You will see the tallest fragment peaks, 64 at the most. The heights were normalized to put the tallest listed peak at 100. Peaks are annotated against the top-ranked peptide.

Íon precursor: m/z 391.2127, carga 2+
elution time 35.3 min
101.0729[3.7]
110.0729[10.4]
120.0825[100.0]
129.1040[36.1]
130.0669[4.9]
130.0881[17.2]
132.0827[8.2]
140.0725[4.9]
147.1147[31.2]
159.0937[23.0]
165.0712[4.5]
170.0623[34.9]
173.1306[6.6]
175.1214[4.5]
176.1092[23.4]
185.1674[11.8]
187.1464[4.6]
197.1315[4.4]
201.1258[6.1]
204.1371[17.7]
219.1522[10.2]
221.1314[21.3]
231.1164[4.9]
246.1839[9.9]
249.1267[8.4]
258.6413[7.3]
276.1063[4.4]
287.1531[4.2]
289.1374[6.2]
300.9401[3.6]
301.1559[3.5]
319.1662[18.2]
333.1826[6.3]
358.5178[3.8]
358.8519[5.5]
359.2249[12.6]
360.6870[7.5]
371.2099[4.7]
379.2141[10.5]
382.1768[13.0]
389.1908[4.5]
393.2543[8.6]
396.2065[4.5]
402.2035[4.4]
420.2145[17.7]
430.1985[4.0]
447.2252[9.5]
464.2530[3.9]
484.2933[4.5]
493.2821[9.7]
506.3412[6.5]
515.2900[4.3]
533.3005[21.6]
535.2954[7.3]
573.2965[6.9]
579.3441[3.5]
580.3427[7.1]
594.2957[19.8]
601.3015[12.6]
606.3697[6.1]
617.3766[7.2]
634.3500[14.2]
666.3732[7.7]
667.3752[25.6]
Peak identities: 120.0825 is imm. F | 129.1040 is y1-H2O | 130.0881 is y1-NH3 | 147.1147 is y1 | 204.1371 is y2 | 221.1314 is a2 | 231.1164 is b2-H2O | 249.1267 is b2 | 258.6413 is y5-NH3 2+ | 301.1559 is y3-H2O | 319.1662 is y3 | 402.2035 is y4-H2O | 420.2145 is y4 | 515.2900 is y5-H2O | 533.3005 is y5 | 634.3500 is y6
Possible peptides: {"FTLTN(+0.98)GK": "95%"}
Modified residues: deamidation on N5
Molecular formula: C35H56N8O12
Monoisotopic mass: 780.4018 Da
Error: +11.6 ppm
Backbone bonds with an ion: 6 of 6
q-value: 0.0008

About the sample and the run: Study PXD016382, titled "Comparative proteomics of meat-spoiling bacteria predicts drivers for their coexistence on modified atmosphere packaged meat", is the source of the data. The digestion used trypsin. Spectra from Q Exactive HF-X, fragmentation method HCD.